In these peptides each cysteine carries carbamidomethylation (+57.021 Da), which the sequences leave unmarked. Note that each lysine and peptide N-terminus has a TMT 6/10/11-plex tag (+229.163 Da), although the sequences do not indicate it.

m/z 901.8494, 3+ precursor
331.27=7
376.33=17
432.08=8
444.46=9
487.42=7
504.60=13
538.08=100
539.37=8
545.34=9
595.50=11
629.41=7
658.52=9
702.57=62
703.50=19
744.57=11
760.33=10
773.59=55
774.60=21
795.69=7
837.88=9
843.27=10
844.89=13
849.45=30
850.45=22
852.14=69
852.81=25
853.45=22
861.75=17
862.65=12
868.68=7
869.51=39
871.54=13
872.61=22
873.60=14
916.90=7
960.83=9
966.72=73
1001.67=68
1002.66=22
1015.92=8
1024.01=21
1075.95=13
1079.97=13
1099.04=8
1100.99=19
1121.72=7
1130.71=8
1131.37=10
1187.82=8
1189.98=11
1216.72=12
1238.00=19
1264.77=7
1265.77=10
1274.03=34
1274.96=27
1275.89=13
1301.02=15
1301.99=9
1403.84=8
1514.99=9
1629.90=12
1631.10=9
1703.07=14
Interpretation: TITLDVEPSDTIDNVKQK - 0.99
Modifications: only the fixed ones
Theoretical neutral mass: 2702.5311 Da
Error: -1.7 ppm
Cleavages seen: 15 of 17
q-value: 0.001
Explained peaks: 331.27 b1; 376.33 y1; 444.46 b2; 487.42 y2-17; 538.08 y5(2+); 545.34 b3; 595.50 y6(2+); 658.52 b4; 702.57 y8(2+); 760.33 y9(2+); 773.59 b5; 774.60 b5 iso1; 843.27 y11-18(2+); 852.14 y11(2+); 861.75 y3; 862.65 y3 iso1; 872.61 b6; 873.60 b6 iso1; 916.90 y12(2+); 960.83 y4; 1001.67 b7; 1002.66 b7 iso1; 1024.01 y14(2+); 1100.99 b16(2+); 1121.72 y16-18(2+); 1130.71 y16(2+); 1403.84 y8; 1514.99 b12; 1629.90 b13; 1631.10 b13 iso1; 1703.07 y11

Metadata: Biological source: Pelagomonas calceolata. Experimental condition: strain: CCMP1756; material: cells; medium: Aquil synthetic seawater; mixed conditions: iron replete, deplete and resupply at high and low light, day and night, plus pooled reference; fraction: 10. Enzyme: trypsin. Spectra from LTQ Orbitrap Velos, fragmentation method CID. Fragment masses are of low resolution, good to about 0.5 m/z.